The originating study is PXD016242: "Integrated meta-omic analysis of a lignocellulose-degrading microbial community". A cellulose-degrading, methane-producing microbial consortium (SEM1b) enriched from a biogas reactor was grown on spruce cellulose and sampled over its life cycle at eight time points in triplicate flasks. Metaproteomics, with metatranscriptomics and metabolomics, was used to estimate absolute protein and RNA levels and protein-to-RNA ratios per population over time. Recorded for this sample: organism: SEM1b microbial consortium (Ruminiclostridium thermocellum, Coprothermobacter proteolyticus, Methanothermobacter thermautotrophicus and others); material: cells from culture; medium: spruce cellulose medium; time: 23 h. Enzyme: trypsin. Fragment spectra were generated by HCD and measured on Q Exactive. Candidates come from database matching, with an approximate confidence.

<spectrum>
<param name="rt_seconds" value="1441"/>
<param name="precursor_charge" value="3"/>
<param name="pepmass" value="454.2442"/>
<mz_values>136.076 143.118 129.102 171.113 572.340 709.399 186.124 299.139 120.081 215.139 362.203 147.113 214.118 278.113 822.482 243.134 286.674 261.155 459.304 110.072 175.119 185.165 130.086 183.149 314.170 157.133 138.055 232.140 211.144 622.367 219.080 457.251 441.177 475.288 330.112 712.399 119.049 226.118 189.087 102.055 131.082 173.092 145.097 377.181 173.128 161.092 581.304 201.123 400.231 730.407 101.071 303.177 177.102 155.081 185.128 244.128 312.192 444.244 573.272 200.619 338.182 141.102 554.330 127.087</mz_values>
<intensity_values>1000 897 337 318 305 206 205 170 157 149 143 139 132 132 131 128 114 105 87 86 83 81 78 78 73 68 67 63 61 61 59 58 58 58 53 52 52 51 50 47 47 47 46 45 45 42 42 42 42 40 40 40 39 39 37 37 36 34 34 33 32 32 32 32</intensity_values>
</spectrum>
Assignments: 143.12: a2 | 129.10: y1-H2O | 171.11: b2 | 572.34: y5 | 362.20: y3 | 147.11: y1 | 286.67: y5++ | 261.16: y2 | 130.09: y1-NH3 | 314.17: IEA internal | 475.29: y4 | 712.40: y7-H2O | 102.06: Imm-E | 131.08: y2++ | 173.09: y3-NH3++ | 730.41: y7 | 244.13: y2-NH3 | 312.19: TPL internal | 554.33: y5-H2O
Best candidate: AVIEAM[Oxidation]GTPLTNK 0.99
Modifications: oxidation on M6
Elemental formula: C58H101N15O20S
Monoisotopic mass: 1359.7068 Da
Backbone bonds with an ion: 7 of 12
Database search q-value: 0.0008
Protein match: Serine hydroxymethyltransferase (glyA, A3DEB1)
Protein positions: 41-53
Measured neutral mass: 1359.711 Da
Residues the ladder does not order: A1-V2, I3-M6, G7-T8